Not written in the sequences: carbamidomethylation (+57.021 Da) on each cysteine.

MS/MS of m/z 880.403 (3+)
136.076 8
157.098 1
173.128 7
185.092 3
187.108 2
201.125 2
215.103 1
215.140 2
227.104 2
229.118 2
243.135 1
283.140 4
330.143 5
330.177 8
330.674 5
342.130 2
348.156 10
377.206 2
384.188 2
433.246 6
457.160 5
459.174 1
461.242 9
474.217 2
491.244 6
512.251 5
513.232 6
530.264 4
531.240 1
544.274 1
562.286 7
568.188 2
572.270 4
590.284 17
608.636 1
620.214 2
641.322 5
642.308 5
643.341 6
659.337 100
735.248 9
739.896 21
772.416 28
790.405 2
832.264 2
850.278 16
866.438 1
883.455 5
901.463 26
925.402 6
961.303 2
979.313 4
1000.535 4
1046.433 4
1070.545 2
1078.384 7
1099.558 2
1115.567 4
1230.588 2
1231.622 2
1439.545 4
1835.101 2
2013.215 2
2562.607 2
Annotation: 377.21: y3 | 491.24: y4 | 562.29: y5 | 659.34: y6 | 330.18: y6^2 | 772.42: y7 | 901.46: y8 | 1000.54: y9 | 1115.57: y10 | 1230.59: y11 | 925.40: y16^2 | 201.13: b2 | 790.41: b7 | 474.22: y4-NH3 | 544.27: y5-H2O | 641.32: y6-H2O | 642.31: y6-NH3 | 883.46: y8-H2O | 530.26: b5-H2O | 643.34: b6-H2O | 173.13: a2 | 157.10: int PS-CO | 185.09: int PS | 187.11: int DV-CO | 215.10: int DV | 215.14: int IE-CO | 227.10: int EP | 229.12: int VE | 243.14: int IE | 283.14: int PAN | 342.13: int PED | 348.16: int PSY | 384.19: int PANT | 457.16: int PEDD | 459.17: int DDVE | 461.24: int IPSY | 513.23: int PANTE | 590.28: int PSYIE | 735.25: int PEDDYD | 136.08: Imm-Y
Candidates: {"SIPSYIEPEDDYDDVEIPANTEK": "98%"}
PTMs: none
Calculated mass: 2638.1810 Da
Matched intensity: 75%
Bond coverage: 11 of 22
From protein: SLP adapter and CSK-interacting membrane protein (SCIMP, Q6UWF3)
Location: 120-142
Precursor neutral mass: 2638.187 Da

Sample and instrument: Sample from Homo sapiens. Peptide fragmentation: HCD.